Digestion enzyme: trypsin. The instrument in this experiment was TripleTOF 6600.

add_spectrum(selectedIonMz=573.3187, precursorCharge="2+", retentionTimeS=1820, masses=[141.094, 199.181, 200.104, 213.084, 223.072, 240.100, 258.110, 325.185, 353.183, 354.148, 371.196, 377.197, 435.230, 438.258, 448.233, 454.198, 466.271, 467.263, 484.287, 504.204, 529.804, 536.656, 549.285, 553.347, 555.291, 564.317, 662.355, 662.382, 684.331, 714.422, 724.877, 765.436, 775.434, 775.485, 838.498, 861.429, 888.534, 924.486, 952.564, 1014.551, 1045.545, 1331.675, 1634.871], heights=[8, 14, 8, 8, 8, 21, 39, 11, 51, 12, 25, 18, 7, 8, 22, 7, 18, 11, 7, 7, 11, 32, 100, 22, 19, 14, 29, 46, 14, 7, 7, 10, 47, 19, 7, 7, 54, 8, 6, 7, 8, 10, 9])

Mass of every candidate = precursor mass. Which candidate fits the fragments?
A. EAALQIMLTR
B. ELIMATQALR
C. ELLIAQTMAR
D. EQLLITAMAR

Answer: D
Totals of matched b and y ions: 0 for A, 0 for B, 1 for C and 8 for D.

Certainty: firm
Annotation:
b2-H2O	240.100
b2	258.110
b3-H2O	353.183
b3	371.196
y3	377.197
y4	448.233
b4-H2O	466.271
y5	549.285
prec-H2O++	564.317
y6	662.355
y7	775.434
y8	888.534